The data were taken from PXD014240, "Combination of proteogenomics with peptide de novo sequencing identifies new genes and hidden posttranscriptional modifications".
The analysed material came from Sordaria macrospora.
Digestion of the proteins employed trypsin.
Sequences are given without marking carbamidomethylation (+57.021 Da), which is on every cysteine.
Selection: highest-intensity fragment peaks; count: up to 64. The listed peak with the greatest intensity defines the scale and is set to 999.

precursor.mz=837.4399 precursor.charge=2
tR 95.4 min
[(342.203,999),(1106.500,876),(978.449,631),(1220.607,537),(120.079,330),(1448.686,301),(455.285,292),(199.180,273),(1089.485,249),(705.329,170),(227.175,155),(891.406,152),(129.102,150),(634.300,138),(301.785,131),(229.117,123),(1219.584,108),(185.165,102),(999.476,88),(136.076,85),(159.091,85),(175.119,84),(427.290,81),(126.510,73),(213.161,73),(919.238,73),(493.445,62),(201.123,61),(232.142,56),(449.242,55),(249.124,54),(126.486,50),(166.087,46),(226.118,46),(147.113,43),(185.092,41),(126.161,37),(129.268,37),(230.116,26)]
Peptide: ILDLIQSWAMAAEGR
How sure: 99%
PTMs: none
Calculated monoisotopic mass: 1672.8607 Da
Mass error: +2.7 ppm
Cleavages seen: 10 of 14
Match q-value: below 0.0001
Protein: Vacuolar protein sorting-associated protein 27 (SMACR_06189, A0A8S8ZTN2)
Residues: 115-129
Measured neutral mass: 1672.865 Da
Order not fixed by the main ion series: M10-E13
Peaks accounted for:
m/z 159.091: Imm-W
m/z 175.119: y1
m/z 199.180: a2
m/z 201.123: internal LD-CO
m/z 227.175: b2
m/z 229.117: internal LD
m/z 232.142: y2
m/z 342.203: b3
m/z 427.290: a4
m/z 455.285: b4
m/z 634.300: y6
m/z 705.329: y7
m/z 891.406: y8
m/z 978.449: y9
m/z 1089.485: y10-NH3
m/z 1106.500: y10
m/z 1219.584: y11